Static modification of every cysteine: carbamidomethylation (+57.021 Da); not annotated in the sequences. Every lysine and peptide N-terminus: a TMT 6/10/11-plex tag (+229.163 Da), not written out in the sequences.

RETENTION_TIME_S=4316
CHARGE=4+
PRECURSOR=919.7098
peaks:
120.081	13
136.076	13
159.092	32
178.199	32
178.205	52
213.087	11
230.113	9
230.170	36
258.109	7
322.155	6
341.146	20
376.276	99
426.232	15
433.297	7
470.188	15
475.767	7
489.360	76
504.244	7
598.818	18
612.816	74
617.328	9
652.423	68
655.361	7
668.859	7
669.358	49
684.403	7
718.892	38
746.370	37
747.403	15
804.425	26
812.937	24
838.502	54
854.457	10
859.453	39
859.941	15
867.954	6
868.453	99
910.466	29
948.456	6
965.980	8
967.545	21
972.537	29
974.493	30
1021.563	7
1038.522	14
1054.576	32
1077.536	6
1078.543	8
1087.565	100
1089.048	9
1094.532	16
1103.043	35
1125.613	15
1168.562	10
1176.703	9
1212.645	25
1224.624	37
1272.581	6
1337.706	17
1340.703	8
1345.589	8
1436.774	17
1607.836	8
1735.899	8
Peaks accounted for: y1 +K = 376.276, y2 +L = 489.360, y3 +Y = 652.423, y4 +W = 838.502, y5 +E = 967.545, y6 +S = 1054.576, y7 +A = 1125.613, y8 +S = 1212.645, y9 +Q = 1340.703, b2 +CN = 504.244, b3 +L = 617.328, b4 +E = 746.370, b5 +I = 859.453, b6 +I = 972.537, b7 +D = 1087.565, b8 +H = 1224.624, b8 2+ = 612.816, b9 +I = 1337.706, b9 2+ = 669.358, b10 +V = 1436.774, b10 2+ = 718.892, b11 2+ +G = 747.403, b12 +N = 1607.836, b12 2+ = 804.425, b13 +Q = 1735.899, b13 2+ = 868.453, b15 2+ +PD = 974.493, b16 2+ +Q = 1038.522, b17 2+ +E = 1103.043, b18 2+ +M = 1168.562, y5-NH3 2+ = 475.767, b13-NH3 2+ = 859.941, b15-NH3 2+ = 965.980, b17-NH3 2+ = 1094.532, int(PD) = 213.087, int(QE-CO) = 230.113, int(QE) = 258.109, int(QPD) = 341.146, int(PDQE) = 470.188, Y immonium = 136.076, W immonium = 159.092, tag ion = 230.170
Proposed peptides:
1. CNLEIIDHIVGNQPDQEMQSASEWYLK (99%)
Elemental formula: C155[13C]8H253N39[15N]2O51S2; Calculated monoisotopic mass: 3674.8115 Da; Precursor mass error: -0.4 ppm; Share of listed intensity explained: 81%; Cleavages seen: 24 of 26; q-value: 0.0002; Source protein: 4-hydroxyphenylpyruvate dioxygenase (Hpd, P49429); Location: 176-202; Taxon: Mus musculus; Measured neutral mass: 3674.810 Da

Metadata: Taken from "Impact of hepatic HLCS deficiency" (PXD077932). This one is from Mus musculus. Protein cleavage by trypsin. Spectra were acquired by HCD fragmentation; the instrument was Orbitrap Fusion Lumos.